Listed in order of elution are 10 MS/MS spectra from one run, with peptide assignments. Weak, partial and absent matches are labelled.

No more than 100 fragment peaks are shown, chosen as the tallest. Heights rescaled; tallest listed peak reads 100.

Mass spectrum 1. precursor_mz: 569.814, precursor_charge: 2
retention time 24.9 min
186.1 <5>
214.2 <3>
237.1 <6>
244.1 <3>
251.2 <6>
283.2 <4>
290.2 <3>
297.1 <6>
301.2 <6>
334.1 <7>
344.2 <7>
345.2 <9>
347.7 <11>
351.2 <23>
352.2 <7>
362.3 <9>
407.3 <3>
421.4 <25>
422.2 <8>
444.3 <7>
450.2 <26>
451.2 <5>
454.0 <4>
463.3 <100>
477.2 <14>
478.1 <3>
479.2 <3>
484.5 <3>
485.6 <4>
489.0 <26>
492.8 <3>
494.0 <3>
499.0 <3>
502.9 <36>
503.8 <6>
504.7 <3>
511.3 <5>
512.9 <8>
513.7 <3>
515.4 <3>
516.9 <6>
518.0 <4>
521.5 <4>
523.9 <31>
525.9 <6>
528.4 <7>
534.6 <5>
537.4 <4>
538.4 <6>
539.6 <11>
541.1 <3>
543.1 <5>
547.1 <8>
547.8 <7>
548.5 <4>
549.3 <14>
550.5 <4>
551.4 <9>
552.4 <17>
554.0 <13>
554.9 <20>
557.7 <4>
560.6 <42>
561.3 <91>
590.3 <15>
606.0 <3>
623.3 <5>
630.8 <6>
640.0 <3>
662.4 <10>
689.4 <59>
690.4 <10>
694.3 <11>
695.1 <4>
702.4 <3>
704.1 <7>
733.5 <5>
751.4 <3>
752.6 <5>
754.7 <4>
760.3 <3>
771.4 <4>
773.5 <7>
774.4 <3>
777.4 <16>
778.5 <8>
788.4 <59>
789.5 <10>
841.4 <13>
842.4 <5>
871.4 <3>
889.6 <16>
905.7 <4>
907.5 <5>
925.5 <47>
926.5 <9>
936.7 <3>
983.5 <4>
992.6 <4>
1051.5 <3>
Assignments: 463.3 -> y8++, 788.4 -> y7, 689.4 -> y6, 925.5 -> y8, 560.6 -> p-H2O++, 450.2 -> b4, 351.2 -> b3, 777.4 -> b7, 590.3 -> y5, 477.2 -> y4, 549.3 -> b5, 789.5 -> y7 13C, 690.4 -> y6 13C, 662.4 -> b6, 926.5 -> y8 13C, 345.2 -> y6++ or y3-NH3, 362.3 -> y3, 778.5 -> b7 13C, 352.2 -> b3 13C, 451.2 -> b4 13C, 186.1 -> a2, 907.5 -> y8-H2O, 771.4 -> y7-NH3, 992.6 -> b9, 550.5 -> b5 13C, 214.2 -> b2, 478.1 -> y4 13C
Best candidate: [Carbamidomethyl]-GVHVVIDQSK
Certainty: 65%

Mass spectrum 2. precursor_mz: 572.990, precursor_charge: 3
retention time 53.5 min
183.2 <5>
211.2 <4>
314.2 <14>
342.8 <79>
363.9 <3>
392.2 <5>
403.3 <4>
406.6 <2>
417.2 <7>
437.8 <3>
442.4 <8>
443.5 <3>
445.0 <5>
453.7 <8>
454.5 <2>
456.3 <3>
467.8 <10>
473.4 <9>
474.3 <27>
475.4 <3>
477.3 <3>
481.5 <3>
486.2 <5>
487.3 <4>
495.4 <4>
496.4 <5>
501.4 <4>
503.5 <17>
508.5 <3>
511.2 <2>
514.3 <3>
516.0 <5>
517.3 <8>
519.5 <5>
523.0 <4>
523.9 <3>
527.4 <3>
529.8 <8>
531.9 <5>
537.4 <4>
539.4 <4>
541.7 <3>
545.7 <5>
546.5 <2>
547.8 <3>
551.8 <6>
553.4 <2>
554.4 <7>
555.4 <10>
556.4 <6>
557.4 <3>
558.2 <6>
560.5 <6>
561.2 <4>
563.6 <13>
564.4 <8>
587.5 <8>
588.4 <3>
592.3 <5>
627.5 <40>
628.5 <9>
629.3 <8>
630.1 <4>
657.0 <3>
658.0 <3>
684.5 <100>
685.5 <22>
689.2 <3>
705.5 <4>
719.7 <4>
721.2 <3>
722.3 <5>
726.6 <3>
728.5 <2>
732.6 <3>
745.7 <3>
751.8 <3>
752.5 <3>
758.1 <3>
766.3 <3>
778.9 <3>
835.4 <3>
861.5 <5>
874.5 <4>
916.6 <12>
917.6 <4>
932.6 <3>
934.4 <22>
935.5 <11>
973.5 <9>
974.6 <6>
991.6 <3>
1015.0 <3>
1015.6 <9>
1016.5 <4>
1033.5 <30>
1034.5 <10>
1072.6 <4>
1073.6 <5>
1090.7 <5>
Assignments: 684.5 -> y6, 342.8 -> y6++, 627.5 -> y11++, 1033.5 -> b9, 474.3 -> y4, 934.4 -> b8, 685.5 -> y6 13C, 314.2 -> y2-H2O, 563.6 -> y10++, 935.5 -> b8 13C, 1034.5 -> b9 13C, 467.8 -> b8++, 517.3 -> b9++, 587.5 -> y5, 392.2 -> y7++, 592.3 -> b5, 403.3 -> y3, 475.4 -> y4 13C, 835.4 -> b7, 588.4 -> y5 13C
Best candidate: EGYLEKDVVPIAAK[Carbamidomethyl]K
Certainty: 65%
Runners-up: EGYLEKDVVPIAAKK[Carbamidomethyl] - 5%
The peaks do not settle the modification site.

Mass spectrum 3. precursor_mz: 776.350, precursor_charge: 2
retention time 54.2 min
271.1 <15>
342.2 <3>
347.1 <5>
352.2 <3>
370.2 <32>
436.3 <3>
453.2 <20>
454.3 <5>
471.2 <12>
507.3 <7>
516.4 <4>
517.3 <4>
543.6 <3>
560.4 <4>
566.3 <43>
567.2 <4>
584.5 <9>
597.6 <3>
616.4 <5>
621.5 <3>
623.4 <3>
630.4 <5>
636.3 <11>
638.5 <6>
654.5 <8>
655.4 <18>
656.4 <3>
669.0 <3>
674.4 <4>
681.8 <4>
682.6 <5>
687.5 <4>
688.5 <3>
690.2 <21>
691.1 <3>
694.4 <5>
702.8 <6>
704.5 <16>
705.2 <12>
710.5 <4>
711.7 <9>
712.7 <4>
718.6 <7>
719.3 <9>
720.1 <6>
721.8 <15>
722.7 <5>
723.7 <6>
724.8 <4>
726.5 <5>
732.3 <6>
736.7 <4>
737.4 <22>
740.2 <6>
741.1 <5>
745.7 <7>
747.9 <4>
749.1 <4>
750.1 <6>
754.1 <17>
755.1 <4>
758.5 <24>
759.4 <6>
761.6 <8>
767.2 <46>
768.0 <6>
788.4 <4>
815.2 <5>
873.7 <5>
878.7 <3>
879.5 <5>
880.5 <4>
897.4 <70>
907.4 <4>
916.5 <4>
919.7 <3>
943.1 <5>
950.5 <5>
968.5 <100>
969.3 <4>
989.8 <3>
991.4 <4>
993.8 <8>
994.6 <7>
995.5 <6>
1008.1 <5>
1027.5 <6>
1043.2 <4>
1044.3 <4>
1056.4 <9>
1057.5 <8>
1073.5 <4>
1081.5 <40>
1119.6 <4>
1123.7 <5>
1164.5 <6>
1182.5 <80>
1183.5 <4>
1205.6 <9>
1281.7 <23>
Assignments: 968.5 -> y8, 1182.5 -> y10, 897.4 -> y7, 767.2 -> p-H2O++, 566.3 -> b5-H2O, 1081.5 -> y9, 370.2 -> b3, 1281.7 -> y11, 737.4 -> y6, 453.2 -> b4-H2O, 655.4 -> b6, 271.1 -> b2, 471.2 -> b4, 636.3 -> y5, 719.3 -> y6-H2O, 1205.6 -> b10, 584.5 -> b5, 507.3 -> y4, 1164.5 -> y10-H2O, 1027.5 -> b9-H2O, 347.1 -> y3, 1183.5 -> y10 13C, 969.3 -> y8 13C, 916.5 -> b8, 342.2 -> a3, 352.2 -> b3-H2O, 656.4 -> b6 13C
Best candidate: [Carbamidomethyl]-VNVTLAC[Carbamidomethyl]TEC[Carbamidomethyl]GDR
Certainty: 65%

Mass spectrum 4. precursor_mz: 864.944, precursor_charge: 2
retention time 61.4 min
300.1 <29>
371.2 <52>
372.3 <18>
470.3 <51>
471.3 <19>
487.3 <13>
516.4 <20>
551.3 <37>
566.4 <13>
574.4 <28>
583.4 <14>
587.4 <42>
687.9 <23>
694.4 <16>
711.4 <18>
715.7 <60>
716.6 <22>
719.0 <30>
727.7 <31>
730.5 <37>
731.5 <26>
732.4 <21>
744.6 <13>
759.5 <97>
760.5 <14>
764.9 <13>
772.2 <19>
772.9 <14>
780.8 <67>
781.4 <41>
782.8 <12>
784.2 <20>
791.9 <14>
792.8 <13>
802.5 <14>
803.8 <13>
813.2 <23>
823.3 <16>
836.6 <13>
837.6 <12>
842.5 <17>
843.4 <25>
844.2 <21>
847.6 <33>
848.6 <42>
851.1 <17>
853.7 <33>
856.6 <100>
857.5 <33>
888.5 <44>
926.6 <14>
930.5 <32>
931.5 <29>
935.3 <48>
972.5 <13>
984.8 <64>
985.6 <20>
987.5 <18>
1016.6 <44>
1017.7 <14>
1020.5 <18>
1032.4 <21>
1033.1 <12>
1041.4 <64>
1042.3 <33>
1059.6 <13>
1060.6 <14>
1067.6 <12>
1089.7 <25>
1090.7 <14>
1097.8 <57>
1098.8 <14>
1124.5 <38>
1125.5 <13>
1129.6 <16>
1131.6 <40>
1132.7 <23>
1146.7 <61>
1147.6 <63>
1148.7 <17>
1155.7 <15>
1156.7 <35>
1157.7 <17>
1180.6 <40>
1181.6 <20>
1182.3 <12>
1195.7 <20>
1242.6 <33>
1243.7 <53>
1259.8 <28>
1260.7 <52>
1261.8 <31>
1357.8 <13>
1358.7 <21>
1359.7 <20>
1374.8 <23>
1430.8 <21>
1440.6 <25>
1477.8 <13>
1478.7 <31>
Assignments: 1146.7 -> y10, 715.7 -> y13++, 371.2 -> b3, 470.3 -> b4, 781.4 -> b7-H2O, 730.5 -> y6, 1242.6 -> b11, 930.5 -> y8, 727.7 -> b13++, 300.1 -> b2, 574.4 -> y5, 1259.8 -> y11, 1358.7 -> y12, 1359.7 -> y12 13C, 471.3 -> b4 13C, 372.3 -> b3 13C, 842.5 -> y7-NH3 or a8, 1129.6 -> y10-NH3, 1155.7 -> b10, 583.4 -> b5, 1059.6 -> y9, 487.3 -> y4
Best candidate: [Carbamidomethyl]-IEAVLSEAERSPNEK
Certainty: 60%
Runners-up: IE[Carbamidomethyl]AVLSEAERSPNEK - 10%
The peaks do not settle the modification site.

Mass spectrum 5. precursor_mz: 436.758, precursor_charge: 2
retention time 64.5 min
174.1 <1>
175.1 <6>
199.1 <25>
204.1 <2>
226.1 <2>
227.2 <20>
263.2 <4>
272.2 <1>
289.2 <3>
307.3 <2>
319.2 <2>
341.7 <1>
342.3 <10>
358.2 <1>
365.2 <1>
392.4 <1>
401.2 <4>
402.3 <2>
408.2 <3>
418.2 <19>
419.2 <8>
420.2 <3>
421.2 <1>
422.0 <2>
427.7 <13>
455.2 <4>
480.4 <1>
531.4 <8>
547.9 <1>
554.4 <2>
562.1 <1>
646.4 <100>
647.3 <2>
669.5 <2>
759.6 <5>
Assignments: nothing assigned
Best candidate: no confident match

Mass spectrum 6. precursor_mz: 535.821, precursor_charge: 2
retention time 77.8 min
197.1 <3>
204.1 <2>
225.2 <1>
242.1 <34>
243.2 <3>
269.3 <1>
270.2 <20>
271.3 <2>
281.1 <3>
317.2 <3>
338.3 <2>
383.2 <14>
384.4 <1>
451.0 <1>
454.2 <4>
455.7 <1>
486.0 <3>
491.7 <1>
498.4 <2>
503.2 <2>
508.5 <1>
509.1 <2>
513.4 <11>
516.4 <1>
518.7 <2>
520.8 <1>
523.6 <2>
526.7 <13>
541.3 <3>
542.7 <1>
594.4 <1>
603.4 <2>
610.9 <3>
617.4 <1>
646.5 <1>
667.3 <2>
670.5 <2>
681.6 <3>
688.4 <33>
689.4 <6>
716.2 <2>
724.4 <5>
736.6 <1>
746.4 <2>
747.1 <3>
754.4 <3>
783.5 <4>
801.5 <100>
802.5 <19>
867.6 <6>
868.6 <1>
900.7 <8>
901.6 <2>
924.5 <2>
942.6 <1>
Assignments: 801.5 -> y7, 242.1 -> a2, 688.4 -> y6, 270.2 -> b2, 802.5 -> y7 13C, 383.2 -> b3, 526.7 -> p-H2O++, 900.7 -> y8, 867.6 -> b7, 689.4 -> y6 13C, 783.5 -> y7-H2O, 454.2 -> y4, 541.3 -> y5, 317.2 -> y3, 754.4 -> b6, 901.6 -> y8 13C, 924.5 -> b8, 384.4 -> b3 13C, 868.6 -> b7 13C
Best candidate: [Carbamidomethyl]-IVLFSHLGK
Certainty: 85%

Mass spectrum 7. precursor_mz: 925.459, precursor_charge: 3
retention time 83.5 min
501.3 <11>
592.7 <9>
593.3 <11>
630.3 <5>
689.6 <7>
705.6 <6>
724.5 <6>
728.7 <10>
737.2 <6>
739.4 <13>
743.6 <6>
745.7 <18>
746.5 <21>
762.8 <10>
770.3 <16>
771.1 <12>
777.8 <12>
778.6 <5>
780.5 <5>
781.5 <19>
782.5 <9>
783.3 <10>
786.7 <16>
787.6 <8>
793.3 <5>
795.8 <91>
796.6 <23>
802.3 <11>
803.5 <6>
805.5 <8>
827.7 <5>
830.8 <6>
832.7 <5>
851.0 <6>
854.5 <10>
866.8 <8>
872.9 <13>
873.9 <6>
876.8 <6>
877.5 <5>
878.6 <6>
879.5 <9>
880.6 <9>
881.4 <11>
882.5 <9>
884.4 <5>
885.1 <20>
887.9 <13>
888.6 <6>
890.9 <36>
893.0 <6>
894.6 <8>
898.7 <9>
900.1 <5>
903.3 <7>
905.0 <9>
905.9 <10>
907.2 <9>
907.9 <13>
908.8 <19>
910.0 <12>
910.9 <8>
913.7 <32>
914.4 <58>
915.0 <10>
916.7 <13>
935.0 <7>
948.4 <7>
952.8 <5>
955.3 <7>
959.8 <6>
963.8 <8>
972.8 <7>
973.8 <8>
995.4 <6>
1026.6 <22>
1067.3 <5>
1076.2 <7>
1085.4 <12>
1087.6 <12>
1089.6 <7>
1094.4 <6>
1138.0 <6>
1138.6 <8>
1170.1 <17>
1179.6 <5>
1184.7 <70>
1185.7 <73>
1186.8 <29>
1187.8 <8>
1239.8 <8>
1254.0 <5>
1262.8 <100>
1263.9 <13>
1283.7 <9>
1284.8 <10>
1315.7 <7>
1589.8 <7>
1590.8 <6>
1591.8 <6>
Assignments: 1262.8 -> y25++, 795.8 -> b16++, 1185.7 -> b24-H2O++, 1184.7 -> y11, 1026.6 -> y20++, 746.5 -> b15++, 908.8 -> b19++, 1170.1 -> y23++, 887.9 -> y26+++, 872.9 -> b18++, 1087.6 -> y10, 1283.7 -> y12, 879.5 -> b9, 948.4 -> y18++, 743.6 -> y6, 630.3 -> y5
Best candidate: LHGQSSIGVGGHMN[Deamidated]DVPGAESINEVLR
Certainty: 90%

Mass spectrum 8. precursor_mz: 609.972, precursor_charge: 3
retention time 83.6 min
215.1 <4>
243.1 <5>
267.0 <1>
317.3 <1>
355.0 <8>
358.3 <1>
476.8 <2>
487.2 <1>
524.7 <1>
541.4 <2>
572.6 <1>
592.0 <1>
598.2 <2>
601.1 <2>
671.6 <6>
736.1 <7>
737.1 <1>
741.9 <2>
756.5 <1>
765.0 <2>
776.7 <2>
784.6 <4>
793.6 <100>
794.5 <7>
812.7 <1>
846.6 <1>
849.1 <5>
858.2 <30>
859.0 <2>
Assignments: 793.6 -> y13++, 858.2 -> y14++, 736.1 -> y12++, 671.6 -> y11++, 849.1 -> y14-H2O++, 243.1 -> b2, 215.1 -> a2, 541.4 -> y9++
Best candidate: IEDELFETAK[Carbamidomethyl]YDGIK
Certainty: 45%
Runners-up: IEDELFETAKYD[Carbamidomethyl]GIK - 20%; IEDELFE[Carbamidomethyl]TAKYDGIK - 5%
The peaks do not settle the modification site.

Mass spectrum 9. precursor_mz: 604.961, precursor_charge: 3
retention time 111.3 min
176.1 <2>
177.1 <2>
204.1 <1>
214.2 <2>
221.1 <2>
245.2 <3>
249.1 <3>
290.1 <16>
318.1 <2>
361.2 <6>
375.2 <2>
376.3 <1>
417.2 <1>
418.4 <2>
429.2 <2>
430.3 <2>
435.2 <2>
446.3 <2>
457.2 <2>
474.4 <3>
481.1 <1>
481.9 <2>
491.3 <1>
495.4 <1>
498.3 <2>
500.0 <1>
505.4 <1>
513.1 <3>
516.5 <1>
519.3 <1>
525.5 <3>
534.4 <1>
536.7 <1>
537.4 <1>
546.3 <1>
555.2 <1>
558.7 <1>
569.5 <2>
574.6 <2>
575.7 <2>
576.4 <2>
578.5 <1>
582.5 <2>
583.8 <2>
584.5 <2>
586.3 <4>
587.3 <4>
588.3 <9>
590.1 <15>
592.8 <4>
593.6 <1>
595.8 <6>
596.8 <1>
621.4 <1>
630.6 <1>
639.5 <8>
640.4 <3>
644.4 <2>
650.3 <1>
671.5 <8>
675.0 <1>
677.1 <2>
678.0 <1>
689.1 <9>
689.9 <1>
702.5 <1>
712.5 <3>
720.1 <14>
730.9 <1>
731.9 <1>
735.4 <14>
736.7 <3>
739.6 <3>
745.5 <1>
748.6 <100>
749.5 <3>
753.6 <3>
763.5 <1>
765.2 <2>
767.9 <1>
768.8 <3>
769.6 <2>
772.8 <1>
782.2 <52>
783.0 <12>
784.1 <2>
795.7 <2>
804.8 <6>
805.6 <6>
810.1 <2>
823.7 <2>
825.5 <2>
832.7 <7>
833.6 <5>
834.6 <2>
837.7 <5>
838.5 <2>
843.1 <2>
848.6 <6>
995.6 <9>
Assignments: 748.6 -> y13++, 290.1 -> a2, 720.1 -> y12++, 671.5 -> y11++, 804.8 -> y14++, 375.2 -> b3, 825.5 -> y7, 481.9 -> y8++, 318.1 -> b2
Best candidate: [Carbamidomethyl]-FIGPHLEHLDMFGDK
Certainty: 85%

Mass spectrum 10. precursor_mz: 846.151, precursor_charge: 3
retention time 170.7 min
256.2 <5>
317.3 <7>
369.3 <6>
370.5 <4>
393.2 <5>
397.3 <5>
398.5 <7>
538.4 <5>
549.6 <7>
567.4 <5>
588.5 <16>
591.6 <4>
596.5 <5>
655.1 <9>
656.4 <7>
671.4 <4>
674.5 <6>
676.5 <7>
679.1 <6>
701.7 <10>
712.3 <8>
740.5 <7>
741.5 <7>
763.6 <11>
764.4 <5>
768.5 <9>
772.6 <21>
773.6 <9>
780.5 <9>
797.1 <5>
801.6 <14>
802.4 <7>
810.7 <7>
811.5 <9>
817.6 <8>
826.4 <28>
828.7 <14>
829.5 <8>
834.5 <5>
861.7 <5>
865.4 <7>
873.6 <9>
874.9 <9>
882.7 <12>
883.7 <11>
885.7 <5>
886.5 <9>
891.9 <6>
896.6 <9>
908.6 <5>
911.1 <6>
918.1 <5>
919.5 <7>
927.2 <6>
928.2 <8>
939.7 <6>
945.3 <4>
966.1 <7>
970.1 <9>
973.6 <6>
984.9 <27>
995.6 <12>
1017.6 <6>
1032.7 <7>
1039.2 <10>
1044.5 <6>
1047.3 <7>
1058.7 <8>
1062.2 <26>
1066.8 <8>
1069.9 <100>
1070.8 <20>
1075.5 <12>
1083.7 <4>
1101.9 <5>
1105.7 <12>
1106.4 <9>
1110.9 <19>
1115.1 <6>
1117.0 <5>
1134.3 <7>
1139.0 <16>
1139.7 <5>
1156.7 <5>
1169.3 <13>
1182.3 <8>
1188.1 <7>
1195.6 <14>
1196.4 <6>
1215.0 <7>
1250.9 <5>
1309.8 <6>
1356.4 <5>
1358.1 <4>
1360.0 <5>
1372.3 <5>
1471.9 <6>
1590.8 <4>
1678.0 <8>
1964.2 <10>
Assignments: 826.4 -> b15++, 984.9 -> y10, 772.6 -> y8, 1110.9 -> b21++, 588.5 -> y6, 995.6 -> b9, 882.7 -> b8, 1075.5 -> b20++, 1105.7 -> y21++, 701.7 -> y7, 773.6 -> y8 13C, 811.5 -> b7, 817.6 -> b15-H2O++, 1066.8 -> b10, 317.3 -> y3, 885.7 -> y9, 1358.1 -> y13
Best candidate: KVVQDQIALAIN[Deamidated]EEVLALEAAGIK
Certainty: 75%
Runners-up: KVVQDQIALAINEEVLALEAAGIK picked at isotope +1 - 20%
Either deamidation, or the instrument picked a heavier isotope.

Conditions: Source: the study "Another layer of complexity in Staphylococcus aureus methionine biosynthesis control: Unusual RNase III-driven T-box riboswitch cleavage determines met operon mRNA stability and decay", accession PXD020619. Sample organism: Staphylococcus aureus subsp. aureus str. Newman. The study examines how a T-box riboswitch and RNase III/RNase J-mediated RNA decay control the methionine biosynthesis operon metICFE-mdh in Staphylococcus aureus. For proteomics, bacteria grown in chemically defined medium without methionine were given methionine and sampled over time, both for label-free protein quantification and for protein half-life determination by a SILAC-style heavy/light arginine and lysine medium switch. The digest was prepared with trypsin. Fragmentation | CID. Fragments were measured at unit resolution, so match them within 0.5 m/z.